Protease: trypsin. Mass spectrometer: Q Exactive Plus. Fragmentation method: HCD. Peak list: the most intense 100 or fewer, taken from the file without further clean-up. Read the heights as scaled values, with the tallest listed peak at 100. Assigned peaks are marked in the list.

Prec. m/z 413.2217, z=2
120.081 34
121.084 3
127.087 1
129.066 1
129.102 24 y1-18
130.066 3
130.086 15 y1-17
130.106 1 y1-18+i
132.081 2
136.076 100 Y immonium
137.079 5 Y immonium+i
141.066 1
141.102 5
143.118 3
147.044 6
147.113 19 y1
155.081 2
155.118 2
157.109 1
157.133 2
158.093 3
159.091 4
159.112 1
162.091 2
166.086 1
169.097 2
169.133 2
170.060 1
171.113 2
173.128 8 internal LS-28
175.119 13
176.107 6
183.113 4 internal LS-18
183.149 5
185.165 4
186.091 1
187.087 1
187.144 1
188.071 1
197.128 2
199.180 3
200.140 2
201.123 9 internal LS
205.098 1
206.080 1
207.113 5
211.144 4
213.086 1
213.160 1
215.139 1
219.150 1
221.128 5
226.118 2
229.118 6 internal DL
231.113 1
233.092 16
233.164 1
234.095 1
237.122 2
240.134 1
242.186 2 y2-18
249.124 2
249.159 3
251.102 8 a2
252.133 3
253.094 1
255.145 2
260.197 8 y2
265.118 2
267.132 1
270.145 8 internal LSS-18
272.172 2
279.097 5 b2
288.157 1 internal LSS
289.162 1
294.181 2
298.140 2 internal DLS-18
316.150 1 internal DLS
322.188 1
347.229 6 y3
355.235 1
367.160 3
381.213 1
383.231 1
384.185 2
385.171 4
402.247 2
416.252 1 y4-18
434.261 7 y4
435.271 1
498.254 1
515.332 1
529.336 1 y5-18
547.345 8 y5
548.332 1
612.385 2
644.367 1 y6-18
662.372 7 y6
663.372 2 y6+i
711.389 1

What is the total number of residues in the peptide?
Residues: 7.

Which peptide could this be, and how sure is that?
YDLSSLK [0.98]

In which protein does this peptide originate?
Propionate--CoA ligase (ACCUM_1856, A0A5S4ES13, Candidatus Accumulibacter), residues 353 to 359; number of other genes with the same peptide: 1.

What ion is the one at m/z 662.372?
Ion: y6. m/z: 662.372. Corresponds to the last 6 residues (DLSSLK), charge 1+.

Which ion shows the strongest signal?
It is Y immonium at m/z 136.076: the immonium ion of tyrosine.

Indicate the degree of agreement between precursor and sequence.
Taking 413.2213 as the calculated m/z, the error equals +1.0 ppm.